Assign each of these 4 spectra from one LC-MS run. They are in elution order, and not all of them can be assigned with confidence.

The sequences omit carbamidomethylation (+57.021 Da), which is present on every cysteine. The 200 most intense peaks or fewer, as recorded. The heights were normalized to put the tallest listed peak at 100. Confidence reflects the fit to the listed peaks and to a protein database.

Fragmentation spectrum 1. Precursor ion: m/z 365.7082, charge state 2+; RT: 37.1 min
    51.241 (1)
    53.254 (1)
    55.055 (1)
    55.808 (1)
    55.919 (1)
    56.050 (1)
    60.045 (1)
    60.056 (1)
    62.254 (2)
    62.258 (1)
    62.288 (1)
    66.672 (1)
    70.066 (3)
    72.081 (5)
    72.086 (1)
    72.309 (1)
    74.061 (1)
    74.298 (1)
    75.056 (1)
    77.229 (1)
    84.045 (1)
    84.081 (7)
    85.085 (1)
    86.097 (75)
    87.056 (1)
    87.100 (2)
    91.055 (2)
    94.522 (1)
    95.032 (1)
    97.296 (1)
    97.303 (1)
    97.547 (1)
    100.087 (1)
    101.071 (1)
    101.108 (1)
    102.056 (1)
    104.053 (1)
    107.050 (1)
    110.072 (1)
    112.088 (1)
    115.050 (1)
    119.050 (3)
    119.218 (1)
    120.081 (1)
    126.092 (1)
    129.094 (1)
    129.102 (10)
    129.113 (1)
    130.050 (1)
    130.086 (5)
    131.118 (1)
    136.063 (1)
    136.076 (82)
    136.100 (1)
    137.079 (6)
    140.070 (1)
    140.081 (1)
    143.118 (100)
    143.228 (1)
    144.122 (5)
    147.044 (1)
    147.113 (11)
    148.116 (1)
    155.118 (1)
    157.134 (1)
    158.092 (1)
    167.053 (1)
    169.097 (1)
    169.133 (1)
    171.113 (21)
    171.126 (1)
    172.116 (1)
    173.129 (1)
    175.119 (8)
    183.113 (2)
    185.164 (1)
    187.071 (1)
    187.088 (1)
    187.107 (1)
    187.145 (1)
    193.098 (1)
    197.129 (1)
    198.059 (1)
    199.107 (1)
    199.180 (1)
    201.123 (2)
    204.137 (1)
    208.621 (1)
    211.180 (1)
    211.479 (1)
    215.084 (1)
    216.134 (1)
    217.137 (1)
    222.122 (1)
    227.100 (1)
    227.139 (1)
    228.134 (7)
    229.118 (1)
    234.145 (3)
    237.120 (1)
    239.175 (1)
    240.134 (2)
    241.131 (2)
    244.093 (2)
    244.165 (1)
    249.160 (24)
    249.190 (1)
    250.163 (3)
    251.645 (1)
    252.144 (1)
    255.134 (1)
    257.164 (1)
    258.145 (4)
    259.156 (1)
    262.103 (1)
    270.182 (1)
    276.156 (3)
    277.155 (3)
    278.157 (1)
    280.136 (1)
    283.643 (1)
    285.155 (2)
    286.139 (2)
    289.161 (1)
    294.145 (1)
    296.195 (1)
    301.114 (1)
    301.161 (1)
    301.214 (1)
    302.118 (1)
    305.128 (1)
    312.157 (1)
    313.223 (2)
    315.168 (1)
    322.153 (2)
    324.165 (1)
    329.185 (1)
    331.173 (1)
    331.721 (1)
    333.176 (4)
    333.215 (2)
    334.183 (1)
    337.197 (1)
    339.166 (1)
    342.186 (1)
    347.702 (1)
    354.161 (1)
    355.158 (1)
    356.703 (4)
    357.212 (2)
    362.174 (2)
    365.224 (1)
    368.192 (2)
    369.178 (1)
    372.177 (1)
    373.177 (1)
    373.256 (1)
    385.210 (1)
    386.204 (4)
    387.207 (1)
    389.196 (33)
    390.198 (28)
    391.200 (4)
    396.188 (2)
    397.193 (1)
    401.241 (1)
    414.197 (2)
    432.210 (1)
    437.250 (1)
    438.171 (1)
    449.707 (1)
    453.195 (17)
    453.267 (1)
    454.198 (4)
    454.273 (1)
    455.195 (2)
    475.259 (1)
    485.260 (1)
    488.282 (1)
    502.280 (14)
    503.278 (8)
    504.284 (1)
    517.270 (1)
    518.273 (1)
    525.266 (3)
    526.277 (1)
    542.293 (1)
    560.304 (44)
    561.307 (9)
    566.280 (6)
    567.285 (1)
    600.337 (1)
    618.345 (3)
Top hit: GLGLGGEK (confidence 65%)
Peak annotations: 147.113 y1+, 276.156 y2+, 333.176 y3+, 252.144 y5++, 560.304 y6+, 337.197 y7++, 171.113 b2+, 228.134 b3+, 129.102 y1-H2O+, 130.086 y1-NH3+, 258.145 y2-H2O+, 315.168 y3-H2O+, 187.088 y4-NH3++, 542.293 y6-H2O+, 437.250 b6-H2O+, 143.118 a2+, 356.703 precursor-H2O++, 87.056 int(GG-CO), 115.050 int(GG), 187.071 int(GE), 244.093 int(GGE), 285.155 int(GLGG), 84.045 immonium E-H2O, 84.081 immonium K-NH3, 86.097 immonium L/I, 101.108 immonium K, 102.056 immonium E, 85.085 immonium K-NH3 13C, 87.100 immonium L/I 13C, 144.122 a2+ 13C, 148.116 y1+ 13C, 172.116 b2+ 13C, 561.307 y6+ 13C

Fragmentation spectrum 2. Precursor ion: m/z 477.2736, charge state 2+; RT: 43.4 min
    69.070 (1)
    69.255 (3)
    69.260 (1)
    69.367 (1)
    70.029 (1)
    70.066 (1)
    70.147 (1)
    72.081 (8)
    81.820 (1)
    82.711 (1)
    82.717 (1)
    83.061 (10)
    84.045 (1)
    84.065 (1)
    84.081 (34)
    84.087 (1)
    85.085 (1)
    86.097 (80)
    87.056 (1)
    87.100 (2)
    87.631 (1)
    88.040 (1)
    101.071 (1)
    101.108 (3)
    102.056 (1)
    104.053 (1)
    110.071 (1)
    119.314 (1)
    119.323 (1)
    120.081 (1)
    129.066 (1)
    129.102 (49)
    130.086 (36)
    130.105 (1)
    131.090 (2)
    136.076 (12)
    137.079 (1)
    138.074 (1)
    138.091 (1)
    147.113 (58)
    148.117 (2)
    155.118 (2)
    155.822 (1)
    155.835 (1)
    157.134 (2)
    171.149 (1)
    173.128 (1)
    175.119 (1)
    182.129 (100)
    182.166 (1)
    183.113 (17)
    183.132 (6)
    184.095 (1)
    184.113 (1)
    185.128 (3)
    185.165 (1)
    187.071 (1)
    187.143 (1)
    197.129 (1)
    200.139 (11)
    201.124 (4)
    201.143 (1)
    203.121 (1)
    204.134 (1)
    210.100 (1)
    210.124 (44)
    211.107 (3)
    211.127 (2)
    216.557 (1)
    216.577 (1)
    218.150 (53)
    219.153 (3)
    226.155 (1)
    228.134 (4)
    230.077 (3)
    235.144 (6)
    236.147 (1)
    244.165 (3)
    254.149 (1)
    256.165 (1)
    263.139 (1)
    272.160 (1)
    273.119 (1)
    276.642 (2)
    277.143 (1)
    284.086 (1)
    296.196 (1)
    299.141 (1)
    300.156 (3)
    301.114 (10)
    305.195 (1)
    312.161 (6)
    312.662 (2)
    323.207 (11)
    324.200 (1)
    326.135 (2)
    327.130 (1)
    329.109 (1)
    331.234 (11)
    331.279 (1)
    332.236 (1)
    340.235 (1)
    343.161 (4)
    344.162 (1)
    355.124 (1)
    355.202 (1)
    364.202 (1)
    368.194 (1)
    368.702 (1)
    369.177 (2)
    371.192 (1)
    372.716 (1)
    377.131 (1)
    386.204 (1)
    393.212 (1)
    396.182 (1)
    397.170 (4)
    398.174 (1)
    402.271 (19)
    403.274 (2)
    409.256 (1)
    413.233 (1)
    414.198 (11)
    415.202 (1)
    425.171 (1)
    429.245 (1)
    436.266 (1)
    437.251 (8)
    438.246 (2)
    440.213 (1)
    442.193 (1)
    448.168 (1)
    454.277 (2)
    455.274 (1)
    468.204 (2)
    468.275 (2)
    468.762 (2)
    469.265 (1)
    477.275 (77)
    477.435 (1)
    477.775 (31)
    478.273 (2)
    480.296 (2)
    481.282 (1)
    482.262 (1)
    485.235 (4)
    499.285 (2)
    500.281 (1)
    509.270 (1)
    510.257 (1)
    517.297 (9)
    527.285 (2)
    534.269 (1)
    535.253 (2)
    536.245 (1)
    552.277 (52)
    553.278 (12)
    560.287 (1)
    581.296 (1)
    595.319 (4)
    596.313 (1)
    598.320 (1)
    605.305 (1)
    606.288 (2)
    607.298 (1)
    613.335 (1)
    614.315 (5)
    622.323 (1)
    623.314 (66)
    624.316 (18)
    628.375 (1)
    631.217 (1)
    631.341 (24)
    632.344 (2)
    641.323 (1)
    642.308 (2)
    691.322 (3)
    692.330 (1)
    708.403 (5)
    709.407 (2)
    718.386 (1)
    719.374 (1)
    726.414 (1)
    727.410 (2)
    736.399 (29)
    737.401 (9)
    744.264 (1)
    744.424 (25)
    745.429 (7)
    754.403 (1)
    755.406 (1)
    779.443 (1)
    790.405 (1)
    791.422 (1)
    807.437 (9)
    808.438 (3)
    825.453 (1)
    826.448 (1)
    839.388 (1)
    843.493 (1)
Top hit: unassigned

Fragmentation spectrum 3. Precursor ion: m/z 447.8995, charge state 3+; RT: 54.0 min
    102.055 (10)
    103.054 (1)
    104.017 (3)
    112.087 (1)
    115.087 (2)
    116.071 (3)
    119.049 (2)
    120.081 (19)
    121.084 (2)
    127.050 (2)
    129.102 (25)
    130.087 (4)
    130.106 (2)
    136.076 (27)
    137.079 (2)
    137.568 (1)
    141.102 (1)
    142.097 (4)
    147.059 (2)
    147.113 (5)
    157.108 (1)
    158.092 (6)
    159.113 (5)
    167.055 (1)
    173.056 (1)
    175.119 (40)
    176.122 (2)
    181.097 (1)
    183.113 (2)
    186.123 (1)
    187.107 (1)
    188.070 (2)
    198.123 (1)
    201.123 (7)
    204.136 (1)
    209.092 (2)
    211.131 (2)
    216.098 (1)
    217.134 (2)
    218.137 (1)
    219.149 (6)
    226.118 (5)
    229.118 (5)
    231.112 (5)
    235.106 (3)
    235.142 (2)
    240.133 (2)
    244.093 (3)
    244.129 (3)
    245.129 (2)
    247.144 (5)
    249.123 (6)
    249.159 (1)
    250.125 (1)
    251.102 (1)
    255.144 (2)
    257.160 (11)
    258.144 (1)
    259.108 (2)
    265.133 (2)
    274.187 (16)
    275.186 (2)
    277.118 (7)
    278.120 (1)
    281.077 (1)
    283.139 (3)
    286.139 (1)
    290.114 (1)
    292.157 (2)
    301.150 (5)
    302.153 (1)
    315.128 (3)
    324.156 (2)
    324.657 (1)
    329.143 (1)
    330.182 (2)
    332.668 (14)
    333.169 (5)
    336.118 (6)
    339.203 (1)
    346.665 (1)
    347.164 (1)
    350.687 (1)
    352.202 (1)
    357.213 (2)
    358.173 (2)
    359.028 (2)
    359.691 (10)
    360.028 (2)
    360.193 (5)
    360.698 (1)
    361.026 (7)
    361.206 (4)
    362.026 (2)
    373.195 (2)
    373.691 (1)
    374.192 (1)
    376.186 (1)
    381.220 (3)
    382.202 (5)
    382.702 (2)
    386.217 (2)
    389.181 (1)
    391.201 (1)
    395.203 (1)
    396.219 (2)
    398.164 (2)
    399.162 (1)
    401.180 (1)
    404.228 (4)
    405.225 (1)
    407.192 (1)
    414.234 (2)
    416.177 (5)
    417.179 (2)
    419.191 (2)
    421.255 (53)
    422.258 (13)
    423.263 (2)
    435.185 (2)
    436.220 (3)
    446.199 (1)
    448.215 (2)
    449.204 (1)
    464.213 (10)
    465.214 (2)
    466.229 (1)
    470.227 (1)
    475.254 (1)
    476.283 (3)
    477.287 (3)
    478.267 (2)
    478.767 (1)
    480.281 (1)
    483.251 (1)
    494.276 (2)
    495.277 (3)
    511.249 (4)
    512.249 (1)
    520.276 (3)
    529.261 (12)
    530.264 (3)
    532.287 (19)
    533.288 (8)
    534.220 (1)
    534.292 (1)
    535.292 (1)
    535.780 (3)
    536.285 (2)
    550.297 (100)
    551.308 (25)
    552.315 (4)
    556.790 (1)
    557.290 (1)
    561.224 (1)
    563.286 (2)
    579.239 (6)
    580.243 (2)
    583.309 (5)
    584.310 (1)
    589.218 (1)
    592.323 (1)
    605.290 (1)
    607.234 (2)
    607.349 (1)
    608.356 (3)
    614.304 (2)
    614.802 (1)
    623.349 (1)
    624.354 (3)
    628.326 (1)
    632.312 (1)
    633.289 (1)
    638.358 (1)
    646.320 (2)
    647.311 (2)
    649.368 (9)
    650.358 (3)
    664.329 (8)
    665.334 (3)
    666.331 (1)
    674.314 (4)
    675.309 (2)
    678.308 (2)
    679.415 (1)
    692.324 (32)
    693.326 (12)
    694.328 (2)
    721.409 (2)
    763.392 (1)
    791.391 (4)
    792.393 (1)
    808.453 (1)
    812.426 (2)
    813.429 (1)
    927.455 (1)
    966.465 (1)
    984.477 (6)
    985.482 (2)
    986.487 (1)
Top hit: unassigned

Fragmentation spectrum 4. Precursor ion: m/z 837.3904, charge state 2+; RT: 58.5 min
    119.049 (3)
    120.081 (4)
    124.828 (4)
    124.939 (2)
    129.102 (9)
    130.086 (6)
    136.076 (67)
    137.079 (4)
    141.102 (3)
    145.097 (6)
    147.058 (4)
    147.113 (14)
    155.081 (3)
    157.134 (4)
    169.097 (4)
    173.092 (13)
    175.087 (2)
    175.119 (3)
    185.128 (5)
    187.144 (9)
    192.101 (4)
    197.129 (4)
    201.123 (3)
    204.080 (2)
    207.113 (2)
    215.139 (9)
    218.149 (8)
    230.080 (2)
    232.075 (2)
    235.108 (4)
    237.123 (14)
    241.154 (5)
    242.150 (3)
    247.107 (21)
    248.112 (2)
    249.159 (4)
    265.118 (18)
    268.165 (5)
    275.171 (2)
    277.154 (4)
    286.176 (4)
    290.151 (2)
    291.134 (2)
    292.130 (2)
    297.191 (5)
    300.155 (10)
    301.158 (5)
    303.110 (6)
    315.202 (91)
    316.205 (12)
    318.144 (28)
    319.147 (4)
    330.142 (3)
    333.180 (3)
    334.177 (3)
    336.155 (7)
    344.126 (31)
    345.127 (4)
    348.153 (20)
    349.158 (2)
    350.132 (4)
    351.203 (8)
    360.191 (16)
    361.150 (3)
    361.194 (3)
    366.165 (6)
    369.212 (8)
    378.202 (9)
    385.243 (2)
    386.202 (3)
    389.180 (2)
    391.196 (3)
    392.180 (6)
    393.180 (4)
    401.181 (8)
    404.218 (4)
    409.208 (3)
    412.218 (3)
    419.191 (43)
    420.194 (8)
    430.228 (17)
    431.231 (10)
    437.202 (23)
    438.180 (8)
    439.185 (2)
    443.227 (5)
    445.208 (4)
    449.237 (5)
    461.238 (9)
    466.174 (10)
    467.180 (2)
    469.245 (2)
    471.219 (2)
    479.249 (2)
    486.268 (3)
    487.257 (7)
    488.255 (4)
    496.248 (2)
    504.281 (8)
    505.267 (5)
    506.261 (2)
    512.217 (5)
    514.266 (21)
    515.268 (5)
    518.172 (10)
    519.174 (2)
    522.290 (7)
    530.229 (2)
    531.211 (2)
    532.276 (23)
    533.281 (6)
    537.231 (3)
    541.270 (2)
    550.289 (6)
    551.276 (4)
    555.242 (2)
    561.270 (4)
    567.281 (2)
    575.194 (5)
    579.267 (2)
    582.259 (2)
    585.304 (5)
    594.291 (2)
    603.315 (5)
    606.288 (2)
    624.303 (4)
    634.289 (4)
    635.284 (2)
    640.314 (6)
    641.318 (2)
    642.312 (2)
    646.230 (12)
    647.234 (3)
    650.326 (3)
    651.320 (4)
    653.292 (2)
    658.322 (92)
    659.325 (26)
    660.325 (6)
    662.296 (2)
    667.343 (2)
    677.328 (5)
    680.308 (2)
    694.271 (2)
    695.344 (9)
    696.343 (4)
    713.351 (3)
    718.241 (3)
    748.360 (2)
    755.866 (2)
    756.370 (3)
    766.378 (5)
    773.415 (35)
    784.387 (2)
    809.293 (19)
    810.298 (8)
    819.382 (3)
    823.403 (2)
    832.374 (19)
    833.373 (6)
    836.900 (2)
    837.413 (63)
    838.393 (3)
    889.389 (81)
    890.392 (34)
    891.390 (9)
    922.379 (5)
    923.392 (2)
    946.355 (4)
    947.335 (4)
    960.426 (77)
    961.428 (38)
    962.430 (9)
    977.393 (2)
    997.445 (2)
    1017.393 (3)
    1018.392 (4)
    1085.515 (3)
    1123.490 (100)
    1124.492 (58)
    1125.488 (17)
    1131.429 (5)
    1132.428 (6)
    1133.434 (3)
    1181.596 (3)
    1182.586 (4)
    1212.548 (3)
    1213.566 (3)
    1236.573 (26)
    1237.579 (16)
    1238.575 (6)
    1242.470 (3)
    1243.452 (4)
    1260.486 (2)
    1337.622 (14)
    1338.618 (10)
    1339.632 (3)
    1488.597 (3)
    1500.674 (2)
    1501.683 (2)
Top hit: not identified

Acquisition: organism=Segatella baroniae B14. Prevotella bryantii B14 was grown anaerobically with or without monensin (ethanol vehicle control) and sampled over 72 h for label-free proteomics. The design compares monensin-treated and control cultures across time points, with triplicate cultures. Experimental condition: strain: B14; material: cells; medium: M2-B. Digest: trypsin. Acquisition details: instrument Q Exactive HF, fragmentation HCD.